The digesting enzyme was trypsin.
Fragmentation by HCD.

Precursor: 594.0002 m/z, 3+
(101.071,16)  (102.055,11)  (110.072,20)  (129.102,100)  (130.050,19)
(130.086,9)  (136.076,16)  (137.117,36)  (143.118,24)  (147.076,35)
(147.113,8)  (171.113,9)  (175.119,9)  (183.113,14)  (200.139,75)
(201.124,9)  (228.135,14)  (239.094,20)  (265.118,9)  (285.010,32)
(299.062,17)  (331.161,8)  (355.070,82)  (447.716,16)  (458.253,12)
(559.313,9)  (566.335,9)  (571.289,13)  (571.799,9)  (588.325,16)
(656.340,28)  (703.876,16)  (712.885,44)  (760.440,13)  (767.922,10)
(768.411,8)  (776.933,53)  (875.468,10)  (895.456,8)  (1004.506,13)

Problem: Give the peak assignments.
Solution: y_1 147.11 | y_6 760.44 | y_7 875.47 | y_8 1004.51 | y_9^2+ 571.29 | y_11^2+ 656.34 | y_12^2+ 712.89 | y_13^2+ 776.93 | b_2 228.14 | y_1-H2O 129.10 | y_1-NH3 130.09 | y_12-H2O^2+ 703.88 | y_13-H2O^2+ 767.92 | y_13-NH3^2+ 768.41 | a_2 200.14 | p-NH3^3+ 588.33 | imm. Q 101.07 | imm. E 102.06 | imm. H 110.07

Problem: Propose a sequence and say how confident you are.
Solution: NIKLGIHEDSQNRKK (confidence 0.99)

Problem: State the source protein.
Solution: Heat shock protein HSP 90-alpha (HSP90AA1, P07900), residues 444 to 458.

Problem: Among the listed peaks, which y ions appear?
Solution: y1, y6, y7, y8, y9, y11, y12 and y13.

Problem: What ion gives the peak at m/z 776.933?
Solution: Assignment for m/z 776.933: y_13^2+, i.e. the last 13 residues (KLGIHEDSQNRKK), charge 2+.

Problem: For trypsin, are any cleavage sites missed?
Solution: The chain stayed uncut after K3, R13 and K14, which makes 3.